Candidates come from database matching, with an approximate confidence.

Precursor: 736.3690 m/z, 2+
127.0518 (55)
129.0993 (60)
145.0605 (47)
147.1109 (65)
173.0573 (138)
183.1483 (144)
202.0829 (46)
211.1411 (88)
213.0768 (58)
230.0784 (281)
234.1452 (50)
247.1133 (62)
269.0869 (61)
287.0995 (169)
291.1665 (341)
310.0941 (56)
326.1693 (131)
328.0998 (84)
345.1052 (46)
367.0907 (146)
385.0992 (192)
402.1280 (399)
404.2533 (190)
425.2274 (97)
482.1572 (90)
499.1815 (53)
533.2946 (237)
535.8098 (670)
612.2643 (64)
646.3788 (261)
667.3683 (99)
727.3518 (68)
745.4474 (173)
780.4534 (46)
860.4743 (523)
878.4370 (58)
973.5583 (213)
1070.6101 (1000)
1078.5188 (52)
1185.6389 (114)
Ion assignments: 147.1109 -> y1; 234.1452 -> y2; 291.1665 -> y3; 404.2533 -> y4; 533.2946 -> y5; 646.3788 -> y6; 745.4474 -> y7; 860.4743 -> y8; 973.5583 -> y9; 1070.6101 -> y10; 535.8098 -> y10^2; 1185.6389 -> y11; 173.0573 -> b2; 287.0995 -> b3; 402.1280 -> b4; 499.1815 -> b5; 612.2643 -> b6; 269.0869 -> b3-18; 385.0992 -> b4-17; 482.1572 -> b5-17; 145.0605 -> a2; 202.0829 -> DN-28 internal; 230.0784 -> DN internal; 326.1693 -> DPI internal; 345.1052 -> DND internal; 667.3683 -> PIDVIE internal
Call: GDNDPIDVIEIGSK
Chance of being right: 0.99
Theoretical neutral mass: 1470.7202 Da | Mass error: +2.2 ppm | Explained intensity: 84% | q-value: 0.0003 | Observed mass: 1470.723 Da

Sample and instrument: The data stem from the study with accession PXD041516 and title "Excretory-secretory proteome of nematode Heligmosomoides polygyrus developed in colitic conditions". Taxonomy: Heligmosomoides polygyrus bakeri. Recorded for this sample: material: excretory-secretory products; time: L4 stage (6 days post infection). The peptides come from proteins digested with trypsin. Mass spectrometer: LTQ Orbitrap Elite.